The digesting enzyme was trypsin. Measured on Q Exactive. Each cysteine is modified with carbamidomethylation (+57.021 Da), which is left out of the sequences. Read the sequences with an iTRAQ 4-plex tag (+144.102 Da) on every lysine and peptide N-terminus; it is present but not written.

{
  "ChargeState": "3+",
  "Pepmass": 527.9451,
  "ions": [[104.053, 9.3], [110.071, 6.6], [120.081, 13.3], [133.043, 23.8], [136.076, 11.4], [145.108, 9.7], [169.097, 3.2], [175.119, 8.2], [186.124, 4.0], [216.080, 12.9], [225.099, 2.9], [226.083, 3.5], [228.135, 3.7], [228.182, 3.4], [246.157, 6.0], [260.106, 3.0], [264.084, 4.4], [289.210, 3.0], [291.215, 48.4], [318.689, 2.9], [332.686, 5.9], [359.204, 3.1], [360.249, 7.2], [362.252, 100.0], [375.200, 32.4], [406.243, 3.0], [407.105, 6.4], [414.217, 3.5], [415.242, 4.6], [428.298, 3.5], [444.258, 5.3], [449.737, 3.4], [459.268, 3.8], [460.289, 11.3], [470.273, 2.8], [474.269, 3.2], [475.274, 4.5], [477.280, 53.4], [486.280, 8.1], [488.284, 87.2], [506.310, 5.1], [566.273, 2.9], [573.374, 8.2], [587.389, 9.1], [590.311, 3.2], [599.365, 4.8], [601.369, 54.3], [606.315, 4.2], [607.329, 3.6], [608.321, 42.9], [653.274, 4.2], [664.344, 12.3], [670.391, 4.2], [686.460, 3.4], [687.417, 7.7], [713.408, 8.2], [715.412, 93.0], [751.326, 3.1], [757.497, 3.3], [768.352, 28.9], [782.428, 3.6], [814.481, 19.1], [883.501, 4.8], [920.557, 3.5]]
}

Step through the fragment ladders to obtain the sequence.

Precursor (3+) at m/z 527.9451: neutral mass 1580.813 Da.

We read the y series from the C-terminus, starting from water plus a proton (19.018):
y1 291.215: +272.197 = K(+144.10)
y2 362.252: +71.037 = A
y3 477.280: +115.028 = D
y4 608.321: +131.041 = M
y5 768.352: +160.031 = C(+57.02)
Subtracting the last y ion from MH+: 813.47 = a stretch that the mass alone does not identify

b ions: N-terminus first, starting mass one proton (1.007):
b1 246.157: +245.150 = T with the terminal +144.10
b2 375.200: +129.043 = E
b3 488.284: +113.084 = L/I
b4 601.369: +113.085 = L/I
b5 715.412: +114.043 = N
b6 814.481: +99.069 = V

Record: peptide TELLNVCMDAK, matched; mass 1580.815 Da, calculated. The mass differences alone cannot distinguish L from I.

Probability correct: 99%
Matched peaks: y1 (291.22) | y2 (362.25) | y3 (477.28) | y4 (608.32) | y5 (768.35) | b1 (246.16) | b2 (375.20) | b3 (488.28) | b4 (601.37) | b5 (715.41) | b6 (814.48) | y3-H2O (459.27) | y4-H2O (590.31) | y5-NH3 (751.33) | b3-H2O (470.27) | a3 (460.29) | a4 (573.37) | a5 (687.42) | internal LN (228.14) | internal VC (260.11) | internal CMD (407.11) | immonium M (104.05) | immonium C(cam) (133.04) | intact tag (145.11)